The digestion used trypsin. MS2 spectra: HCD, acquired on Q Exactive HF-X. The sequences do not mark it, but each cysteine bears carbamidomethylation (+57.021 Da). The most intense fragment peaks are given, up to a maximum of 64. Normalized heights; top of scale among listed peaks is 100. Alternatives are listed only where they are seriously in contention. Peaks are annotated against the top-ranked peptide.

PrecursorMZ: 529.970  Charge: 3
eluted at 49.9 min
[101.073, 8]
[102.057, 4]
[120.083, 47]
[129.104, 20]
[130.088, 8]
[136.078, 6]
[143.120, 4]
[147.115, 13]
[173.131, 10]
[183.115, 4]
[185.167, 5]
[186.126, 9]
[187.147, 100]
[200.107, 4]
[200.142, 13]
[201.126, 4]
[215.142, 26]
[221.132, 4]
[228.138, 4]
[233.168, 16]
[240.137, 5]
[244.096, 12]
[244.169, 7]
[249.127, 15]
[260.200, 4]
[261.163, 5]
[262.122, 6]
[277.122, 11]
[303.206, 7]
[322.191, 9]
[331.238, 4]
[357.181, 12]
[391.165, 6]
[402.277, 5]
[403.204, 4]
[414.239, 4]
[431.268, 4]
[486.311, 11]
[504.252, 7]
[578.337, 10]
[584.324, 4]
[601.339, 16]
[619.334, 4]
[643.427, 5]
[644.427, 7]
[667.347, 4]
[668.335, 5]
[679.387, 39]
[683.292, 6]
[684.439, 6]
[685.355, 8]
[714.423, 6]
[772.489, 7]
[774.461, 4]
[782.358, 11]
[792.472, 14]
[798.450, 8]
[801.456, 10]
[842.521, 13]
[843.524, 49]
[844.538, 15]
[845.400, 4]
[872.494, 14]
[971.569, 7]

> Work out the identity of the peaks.
102.057 [Imm-E], 120.083 [Imm-F], 129.104 [y1-H2O], 130.088 [y1-NH3], 147.115 [y1], 233.168 [a2], 244.169 [y2], 261.163 [b2], 357.181 [int. NEL], 391.165 [int. FNE], 486.311 [y4], 504.252 [b4], 601.339 [y5], 714.423 [y6], 801.456 [y7], 872.494 [y8], 971.569 [y9]

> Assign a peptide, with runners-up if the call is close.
{"IFNELVASLN(+0.98)NKPK": "probable, 95%"}

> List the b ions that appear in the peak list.
b2 and b4.